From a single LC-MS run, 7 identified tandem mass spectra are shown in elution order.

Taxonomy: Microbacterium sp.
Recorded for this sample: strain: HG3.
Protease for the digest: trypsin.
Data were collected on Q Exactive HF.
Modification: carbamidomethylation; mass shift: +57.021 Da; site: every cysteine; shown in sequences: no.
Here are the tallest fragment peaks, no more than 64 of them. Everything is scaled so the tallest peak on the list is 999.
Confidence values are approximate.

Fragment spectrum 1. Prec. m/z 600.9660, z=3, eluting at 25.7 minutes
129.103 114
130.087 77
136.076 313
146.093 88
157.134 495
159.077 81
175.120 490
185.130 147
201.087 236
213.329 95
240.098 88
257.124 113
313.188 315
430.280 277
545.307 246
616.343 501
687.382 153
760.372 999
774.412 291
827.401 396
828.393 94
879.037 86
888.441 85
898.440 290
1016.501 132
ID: GRVQEAGEAESAADLAAR
Reliability: fairly confident, 90%
Cleavages seen: 8 of 17
Explained peaks:
  175.12 y1 +R
  430.28 y4 +LAA
  545.31 y5 +D
  616.34 y6 +A
  687.38 y7 +A
  774.41 y8 +S
  827.40 b8
  898.44 b9 +A
  157.13 internal LA-CO
  159.08 internal SA
  185.13 internal LA
  201.09 internal EA

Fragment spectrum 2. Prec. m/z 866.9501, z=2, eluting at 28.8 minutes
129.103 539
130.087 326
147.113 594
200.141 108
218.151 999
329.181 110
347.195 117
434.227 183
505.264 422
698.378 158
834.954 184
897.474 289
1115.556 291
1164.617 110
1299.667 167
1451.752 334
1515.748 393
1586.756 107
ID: VLRAEEAQAM[+15.9949]IASEAK
Reliability: confident, 99%
Cleavages seen: 8 of 15
Explained peaks:
  147.11 y1 +K
  218.15 y2 +A
  347.20 y3 +E
  434.23 y4 +S
  505.26 y5 +A
  698.38 b6
  897.47 b8 +AQ
  1115.56 b10 +AM[+15.9949]
  1299.67 b12 +IA
  1515.75 b14 +SE
  1586.76 b15 +A
  129.10 y1-H2O
  130.09 y1-NH3
  200.14 y2-H2O
  329.18 y3-H2O
  1451.75 b14-CH4SO
  834.95 precursor-CH4SO²⁺

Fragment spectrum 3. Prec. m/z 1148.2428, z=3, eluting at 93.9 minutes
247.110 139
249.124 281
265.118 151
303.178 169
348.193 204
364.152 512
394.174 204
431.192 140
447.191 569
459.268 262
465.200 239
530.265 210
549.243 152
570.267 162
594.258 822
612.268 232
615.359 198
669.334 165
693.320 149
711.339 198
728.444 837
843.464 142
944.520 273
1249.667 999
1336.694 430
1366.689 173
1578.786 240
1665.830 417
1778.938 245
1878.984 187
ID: AEYTFVVDAPTGWQVLSNQSPAHTDLGVGVQR
Reliability: fairly confident, 90%
Cleavages seen: 15 of 31
Explained peaks:
  303.18 y2 +QR
  459.27 y4 +GV
  615.36 y6 +GV
  728.44 y7 +L
  843.46 y8 +D
  944.52 y9 +T
  1249.67 y12 +PAH
  1336.69 y13 +S
  1578.79 y15 +NQ
  1665.83 y16 +S
  1778.94 y17 +L
  1366.69 y26²⁺
  364.15 b3 +AEY
  465.20 b4 +T
  612.27 b5 +F
  711.34 b6 +V
  447.19 b4-H2O
  594.26 b5-H2O
  693.32 b6-H2O
  247.11 internal YT-H2O
  249.12 internal TF
  265.12 internal YT
  348.19 internal TFV
  570.27 internal PTGWQ
  669.33 internal PTGWQV

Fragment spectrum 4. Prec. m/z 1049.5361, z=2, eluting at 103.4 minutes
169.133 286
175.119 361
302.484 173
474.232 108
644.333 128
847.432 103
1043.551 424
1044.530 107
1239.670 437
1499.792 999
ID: DEGPVTPYPVPVPDFALER
Reliability: fairly confident, 90%
Cleavages seen: 5 of 18
Explained peaks:
  175.12 y1 +R
  847.43 y7
  1043.55 y9 +PV
  1239.67 y11 +PV
  1499.79 y13 +PY

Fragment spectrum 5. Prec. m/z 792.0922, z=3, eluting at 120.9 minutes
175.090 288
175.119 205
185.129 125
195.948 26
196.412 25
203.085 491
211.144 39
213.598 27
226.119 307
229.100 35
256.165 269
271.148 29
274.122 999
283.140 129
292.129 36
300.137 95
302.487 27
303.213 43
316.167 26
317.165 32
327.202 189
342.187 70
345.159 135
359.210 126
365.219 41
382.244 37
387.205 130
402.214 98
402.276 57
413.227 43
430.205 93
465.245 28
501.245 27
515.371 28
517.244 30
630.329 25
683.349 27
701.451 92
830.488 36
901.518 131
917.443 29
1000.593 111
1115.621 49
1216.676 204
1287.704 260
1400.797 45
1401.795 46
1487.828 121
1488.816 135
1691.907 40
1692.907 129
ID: MAALAPQGFSLATDVAEWLVKR
Reliability: confident, 99%
Cleavages seen: 17 of 21
Explained peaks:
  175.12 y1 +R
  303.21 y2 +K
  402.28 y3 +V
  515.37 y4 +L
  701.45 y5 +W
  830.49 y6 +E
  901.52 y7 +A
  1000.59 y8 +V
  1115.62 y9 +D
  1216.68 y10 +T
  1287.70 y11 +A
  1400.80 y12 +L
  1487.83 y13 +S
  1691.91 y15 +GF
  203.09 b2 +MA
  274.12 b3 +A
  387.21 b4 +L
  683.35 b7 +APQ
  175.09 a2
  359.21 a4
  185.13 internal AL
  226.12 internal PQ
  256.17 internal AAL
  283.14 internal PQG
  292.13 internal GFS
  327.20 internal AALA
  430.21 internal PQGF
  517.24 internal PQGFS
  630.33 internal PQGFSL
  1401.80 y12+i

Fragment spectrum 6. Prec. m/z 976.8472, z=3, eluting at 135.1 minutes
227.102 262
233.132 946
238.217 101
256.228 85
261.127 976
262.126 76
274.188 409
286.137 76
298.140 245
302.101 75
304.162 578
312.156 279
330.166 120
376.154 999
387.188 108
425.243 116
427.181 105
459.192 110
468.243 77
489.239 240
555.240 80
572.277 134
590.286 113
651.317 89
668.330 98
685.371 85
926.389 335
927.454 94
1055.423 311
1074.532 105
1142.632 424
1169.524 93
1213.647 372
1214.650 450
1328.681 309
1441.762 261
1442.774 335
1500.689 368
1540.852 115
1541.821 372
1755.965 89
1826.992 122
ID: M[+15.9949]LDLTIADDVATIVLDAPSKLNALDER
Reliability: fairly confident, 90%
Cleavages seen: 8 of 26
Explained peaks:
  304.16 y2 +ER
  1213.65 y11
  1328.68 y12 +D
  1441.76 y13 +L
  261.13 b2 +M[+15.9949]L
  376.15 b3 +D
  489.24 b4 +L
  590.29 b5 +T
  312.16 b3-CH4SO
  425.24 b4-CH4SO
  572.28 b5-H2O
  233.13 a2
  302.10 internal ADD
  330.17 internal DLT
  387.19 internal DVAT
  1214.65 y11+i
  1442.77 y13+i

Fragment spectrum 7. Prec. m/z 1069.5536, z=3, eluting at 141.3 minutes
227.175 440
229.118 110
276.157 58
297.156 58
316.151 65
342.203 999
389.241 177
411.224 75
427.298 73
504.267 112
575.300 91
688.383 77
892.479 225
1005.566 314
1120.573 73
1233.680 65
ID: LLDLSNATEVVLDEADKM[+15.9949]LDLGFLADIEK
Reliability: fairly confident, 90%
Cleavages seen: 11 of 28
Explained peaks:
  276.16 y2 +EK
  389.24 y3 +I
  504.27 y4 +D
  575.30 y5 +A
  688.38 y6 +L
  892.48 y8 +GF
  1005.57 y9 +L
  1120.57 y10 +D
  1233.68 y11 +L
  227.18 b2 +LL
  342.20 b3 +D
  229.12 internal LD
  316.15 internal DLS